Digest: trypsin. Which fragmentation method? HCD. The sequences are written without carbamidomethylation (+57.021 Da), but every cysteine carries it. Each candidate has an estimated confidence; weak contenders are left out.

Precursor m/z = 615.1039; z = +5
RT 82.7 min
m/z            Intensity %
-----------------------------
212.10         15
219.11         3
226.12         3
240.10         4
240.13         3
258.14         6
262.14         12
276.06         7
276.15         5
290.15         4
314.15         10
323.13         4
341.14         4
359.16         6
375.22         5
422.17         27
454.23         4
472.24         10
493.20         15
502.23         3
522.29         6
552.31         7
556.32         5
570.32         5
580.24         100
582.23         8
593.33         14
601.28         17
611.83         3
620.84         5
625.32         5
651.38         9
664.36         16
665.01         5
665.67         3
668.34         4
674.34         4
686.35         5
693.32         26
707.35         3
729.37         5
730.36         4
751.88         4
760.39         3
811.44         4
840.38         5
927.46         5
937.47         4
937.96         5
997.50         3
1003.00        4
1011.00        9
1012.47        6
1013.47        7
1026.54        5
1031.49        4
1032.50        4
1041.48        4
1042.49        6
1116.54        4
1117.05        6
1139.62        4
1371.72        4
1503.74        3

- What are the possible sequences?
  DDKIEKPSLLTMMKENFPNFLSACDK (high, 99%)

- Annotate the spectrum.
  580.24 y5; 422.17 y3; 693.32 y6; 601.28 b5; 493.20 y4; 212.10 internal PN; 262.14 y2; 472.24 b4; 1011.00 b17²⁺; 276.06 internal CD; 258.14 internal EK; 1117.05 b19²⁺ iso1; 359.16 b3; 840.38 y7; 620.84 b11²⁺; 729.37 b6; 937.96 b16²⁺ iso1; 570.32 b10²⁺; 686.35 b12²⁺; 625.32 b16³⁺; 1026.54 b9; 454.23 b4-H2O; 1139.62 b10; 937.47 b16²⁺; 1371.72 b12; 751.88 b13²⁺; 1116.54 b19²⁺; 341.14 b3-H2O; 674.34 b17³⁺; 240.13 internal EK-H2O; 611.83 b11-H2O²⁺

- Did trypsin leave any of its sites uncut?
  Uncut after K3 and K14; total 2.

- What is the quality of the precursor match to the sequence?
  The calculated m/z is 615.1035, so the error is +0.6 ppm.